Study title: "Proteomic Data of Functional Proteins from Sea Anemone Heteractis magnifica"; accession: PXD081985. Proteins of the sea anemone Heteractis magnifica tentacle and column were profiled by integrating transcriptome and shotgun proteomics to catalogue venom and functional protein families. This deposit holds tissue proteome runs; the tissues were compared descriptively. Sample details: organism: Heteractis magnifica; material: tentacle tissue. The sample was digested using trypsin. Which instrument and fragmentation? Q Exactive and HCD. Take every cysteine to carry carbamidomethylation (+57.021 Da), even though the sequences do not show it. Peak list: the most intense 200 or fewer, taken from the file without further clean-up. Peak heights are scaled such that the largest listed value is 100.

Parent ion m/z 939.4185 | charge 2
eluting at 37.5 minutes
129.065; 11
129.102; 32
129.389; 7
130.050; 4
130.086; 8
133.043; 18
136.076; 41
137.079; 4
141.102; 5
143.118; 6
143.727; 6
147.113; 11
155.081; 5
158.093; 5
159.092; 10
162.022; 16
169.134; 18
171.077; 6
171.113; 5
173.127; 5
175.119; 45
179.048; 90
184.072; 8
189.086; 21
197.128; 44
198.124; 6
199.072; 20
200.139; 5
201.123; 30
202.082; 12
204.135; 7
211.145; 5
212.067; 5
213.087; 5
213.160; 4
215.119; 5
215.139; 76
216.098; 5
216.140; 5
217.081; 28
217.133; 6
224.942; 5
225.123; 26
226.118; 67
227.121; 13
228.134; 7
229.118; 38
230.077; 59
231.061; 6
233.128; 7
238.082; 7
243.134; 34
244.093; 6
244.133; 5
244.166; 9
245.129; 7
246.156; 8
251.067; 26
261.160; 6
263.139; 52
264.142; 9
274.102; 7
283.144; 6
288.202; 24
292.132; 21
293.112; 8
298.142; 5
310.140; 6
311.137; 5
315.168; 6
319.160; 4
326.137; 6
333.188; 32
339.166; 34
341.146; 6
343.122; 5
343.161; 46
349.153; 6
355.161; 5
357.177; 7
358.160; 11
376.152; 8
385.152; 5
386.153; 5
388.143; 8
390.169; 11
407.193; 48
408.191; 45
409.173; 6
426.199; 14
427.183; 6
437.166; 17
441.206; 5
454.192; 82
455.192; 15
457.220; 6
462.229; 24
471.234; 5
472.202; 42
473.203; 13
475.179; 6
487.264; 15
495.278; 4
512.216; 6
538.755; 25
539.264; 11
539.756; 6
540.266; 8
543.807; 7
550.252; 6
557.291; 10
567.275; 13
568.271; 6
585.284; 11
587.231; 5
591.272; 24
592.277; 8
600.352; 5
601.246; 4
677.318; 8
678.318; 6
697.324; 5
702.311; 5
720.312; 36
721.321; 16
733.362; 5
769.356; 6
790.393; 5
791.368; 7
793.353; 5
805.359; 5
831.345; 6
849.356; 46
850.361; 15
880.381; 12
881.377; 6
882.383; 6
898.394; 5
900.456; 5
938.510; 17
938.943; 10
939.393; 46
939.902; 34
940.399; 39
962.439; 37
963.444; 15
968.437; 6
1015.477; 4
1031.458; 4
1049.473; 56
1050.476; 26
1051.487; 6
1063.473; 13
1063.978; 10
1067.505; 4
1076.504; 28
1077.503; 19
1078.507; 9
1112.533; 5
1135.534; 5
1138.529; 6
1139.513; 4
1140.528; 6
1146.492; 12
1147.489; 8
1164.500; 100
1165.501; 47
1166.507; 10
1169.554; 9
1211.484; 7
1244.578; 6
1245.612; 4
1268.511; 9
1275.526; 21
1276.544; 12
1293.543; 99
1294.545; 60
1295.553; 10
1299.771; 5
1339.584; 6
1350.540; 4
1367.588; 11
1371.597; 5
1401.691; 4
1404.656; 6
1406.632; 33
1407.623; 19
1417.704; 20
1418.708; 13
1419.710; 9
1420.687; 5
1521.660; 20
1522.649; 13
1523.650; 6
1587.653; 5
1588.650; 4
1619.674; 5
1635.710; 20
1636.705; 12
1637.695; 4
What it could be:
* EINDLEDSLEEEESAR (99%)
Theoretical neutral mass: 1876.8174 Da
Error: +2.7 ppm
Bond coverage: 14 of 15
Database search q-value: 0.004
Precursor neutral mass: 1876.822 Da
Stretches of unproven order: E1-I2
Marked peaks: 1164.500 (y10+), 1293.543 (y11+), 454.192 (b4-H2O+), 215.139 (a2+), 1294.545 (y11+ M+1), 230.077 (int ND), 1049.473 (y9+), 1165.501 (y10+ M+1), 849.356 (y7+), 343.161 (int IND), 175.119 (y1+), 472.202 (b4+), 229.118 (int DL), 962.439 (y8+), 720.312 (y6+), 243.134 (b2+), 339.166 (b3-H2O+), 1406.632 (y12+), 333.188 (y3+), 201.123 (int SL), 217.081 (int ES), 1050.476 (y9+ M+1), 225.123 (b2-H2O+), 462.229 (y4+), 591.272 (y5+), 1275.526 (y11-H2O+), 189.086 (int ES-CO), 199.072 (int ES-H2O), 1635.710 (y14+), 1521.660 (y13+), 1407.623 (y12+ M+1), 721.321 (y6+ M+1), 850.361 (y7+ M+1), 455.192 (b4-H2O+ M+1), 963.444 (y8+ M+1), 567.275 (b5-H2O+), 473.203 (b4+ M+1), 1636.705 (y14+ M+1), 202.082 (int ND-CO), 1146.492 (y10-H2O+), 358.160 (int DLE), 585.284 (b5+), 1295.553 (y11+ M+2), 1166.507 (y10+ M+2), 557.291 (a5+), 1147.489 (y10-H2O+ M+1), 592.277 (y5+ M+1), 246.156 (y2+), 228.134 (int IN), 357.177 (b3+), 1051.487 (y9+ M+2), 831.345 (y7-H2O+), 216.140 (a2+ M+1), 158.093 (y1-NH3+), 702.311 (y6-H2O+), 173.127 (int SL-CO), 200.139 (int IN-CO), 1637.695 (y14+ M+2), 1031.458 (y9-H2O+)